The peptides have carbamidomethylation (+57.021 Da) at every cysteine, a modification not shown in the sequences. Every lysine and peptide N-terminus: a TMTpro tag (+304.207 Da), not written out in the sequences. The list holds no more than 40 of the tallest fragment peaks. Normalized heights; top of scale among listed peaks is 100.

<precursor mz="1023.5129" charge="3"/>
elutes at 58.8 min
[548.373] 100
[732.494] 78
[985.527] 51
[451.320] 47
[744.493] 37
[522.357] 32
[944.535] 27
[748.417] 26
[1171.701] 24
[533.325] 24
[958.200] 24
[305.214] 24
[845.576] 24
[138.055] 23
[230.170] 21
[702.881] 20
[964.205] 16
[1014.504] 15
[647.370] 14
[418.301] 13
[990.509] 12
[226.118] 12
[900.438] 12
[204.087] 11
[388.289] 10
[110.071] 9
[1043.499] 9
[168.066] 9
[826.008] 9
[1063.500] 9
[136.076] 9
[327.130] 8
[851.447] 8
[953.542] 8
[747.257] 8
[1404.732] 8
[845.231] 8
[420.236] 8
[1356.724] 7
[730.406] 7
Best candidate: LDNTPAS(+79.97)PPRS(+79.97)PAEPNDIPIAK
Probability: 90%
Chemical formula: C116[13C]14H214N30[15N]4O46P2
Bonds covered: 9 of 21
Species: Homo sapiens
Observed mass: 3067.517 Da
Residues the ladder does not order: P5-E14, P15-D17, P19-I20
Explained peaks:
451.320  y1
522.357  y2
732.494  y4
845.576  y5
1171.701  y8
418.301  b1
533.325  b2
647.370  b3
748.417  b4
944.535  y15-98^2
730.406  b4-18
985.527  b7-98
900.438  b14-98^2
1063.500  b17-98^2
327.130  PND internal
305.214  whole tag

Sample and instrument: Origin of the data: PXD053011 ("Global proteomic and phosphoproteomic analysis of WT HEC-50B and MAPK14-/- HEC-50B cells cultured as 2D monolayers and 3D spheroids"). Organism: Homo sapiens. Sample details: strain: HEC-50B; material: cells; time: 12 days culture; extract: phosphopeptides (Fe-NTA enrichment); mixed conditions: wild type and MAPK14 knockout, 2D monolayer and 3D spheroid; fraction: 1. Digestion: trypsin. Measured on Orbitrap Exploris 480 (HCD).